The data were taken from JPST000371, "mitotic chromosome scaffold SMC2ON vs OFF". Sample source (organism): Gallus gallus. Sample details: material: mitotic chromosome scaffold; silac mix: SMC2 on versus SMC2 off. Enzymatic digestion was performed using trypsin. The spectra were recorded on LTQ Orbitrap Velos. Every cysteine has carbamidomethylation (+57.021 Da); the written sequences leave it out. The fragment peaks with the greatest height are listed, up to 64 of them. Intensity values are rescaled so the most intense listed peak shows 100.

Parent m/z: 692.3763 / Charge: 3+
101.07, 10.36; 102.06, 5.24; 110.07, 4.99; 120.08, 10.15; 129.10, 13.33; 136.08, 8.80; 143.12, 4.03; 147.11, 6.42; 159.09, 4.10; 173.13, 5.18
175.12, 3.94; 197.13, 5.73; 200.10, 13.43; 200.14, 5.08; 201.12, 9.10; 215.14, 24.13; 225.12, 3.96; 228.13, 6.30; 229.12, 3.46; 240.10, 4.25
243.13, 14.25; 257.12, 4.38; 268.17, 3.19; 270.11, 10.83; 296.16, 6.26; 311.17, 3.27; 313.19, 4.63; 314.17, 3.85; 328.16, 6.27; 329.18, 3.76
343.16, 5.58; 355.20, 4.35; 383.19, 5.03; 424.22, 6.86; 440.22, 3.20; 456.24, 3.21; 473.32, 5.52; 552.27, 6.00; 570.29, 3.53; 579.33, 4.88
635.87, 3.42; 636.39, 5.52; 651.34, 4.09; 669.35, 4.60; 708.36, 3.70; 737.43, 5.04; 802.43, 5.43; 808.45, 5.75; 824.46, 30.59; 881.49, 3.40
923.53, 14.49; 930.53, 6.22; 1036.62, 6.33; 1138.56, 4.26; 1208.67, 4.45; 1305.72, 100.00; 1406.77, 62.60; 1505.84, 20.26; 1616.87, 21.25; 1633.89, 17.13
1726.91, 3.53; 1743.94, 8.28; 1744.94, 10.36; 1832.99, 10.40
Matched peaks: y12 (1305.72), y13 (1406.77), y7 (824.46), a2 (215.14), y15-NH3 (1616.87), y14 (1505.84), y15 (1633.89), y8 (923.53), b2 (243.13), internal-AQ (200.10), y1-H2O (129.10), internal-PGD (270.11), y17 (1832.99), imm Q (101.07), y16-NH3 (1744.94), internal-VT (201.12), imm Y (136.08), y16-H2O (1743.94), b4-H2O (424.22), y1 (147.11), y9 (1036.62), internal-QV (228.13), internal-AQQ (328.16), b3-H2O (296.16), b5-H2O (552.27), y15-H2O 2+ (808.45), y4 (473.32), y5 (636.39), a1 (102.06), internal-VT-CO (173.13), y3-NH3 2+ (200.14), y6 (737.43), internal-PGDI (383.19), internal-LAQ (313.19), b6 (669.35), y11 (1208.67), internal-QQ (257.12), internal-VTPG (355.20), b6-H2O (651.34), b2-H2O (225.12), b3 (314.17), internal-QVT (329.18), b5 (570.29), internal-DI (229.12), y16 2+ (881.49), internal-QVT-H2O (311.17)
Peptide: ELAQQVTPGDIVSTYGIRK - firm, 99%
PTMs: none
Formula: C91H151N25O30
Calculated mass: 2074.1059 Da
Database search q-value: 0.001
Taxon: Gallus gallus
Observed mass: 2074.107 Da
Stretches of unproven order: E1-L2, G9-D10, G16-R18